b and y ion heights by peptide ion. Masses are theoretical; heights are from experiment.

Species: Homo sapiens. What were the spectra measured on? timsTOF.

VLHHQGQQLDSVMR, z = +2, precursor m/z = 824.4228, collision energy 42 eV
350.219  999 (b3)
492.260  608 (y4)
615.336  586 (b5)
720.371  250 (y6)
1033.510  98 (y9)
1156.586  576 (b10)
1161.568  565 (y10)
1298.627  825 (y11)

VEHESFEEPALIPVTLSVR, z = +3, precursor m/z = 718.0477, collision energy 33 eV
361.219  154 (y3)
386.240  479 (y7 2+)
442.782  266 (y8 2+)
494.206  245 (b8 2+)
495.220  177 (b4)
542.733  189 (b9 2+)
575.351  245 (y5)
578.251  236 (b10 2+)
582.252  195 (b5)
634.793  393 (b11 2+)
674.420  370 (y6)
691.335  438 (b12 2+)
729.320  219 (b6)
771.472  999 (y7)
858.363  62 (b7)
884.556  245 (y8)
987.405  174 (b8)
997.640  263 (y9)
1068.678  228 (y10)
1155.495  127 (b10)
1268.579  80 (b11)
1381.663  27 (b12)

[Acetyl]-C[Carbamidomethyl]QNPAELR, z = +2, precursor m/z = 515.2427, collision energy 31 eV
288.203  564 (y2)
417.246  512 (y3)
488.283  999 (y4)
542.203  85 (b4)
613.240  277 (b5)
699.378  166 (y6)
742.282  571 (b6)
855.367  291 (b7)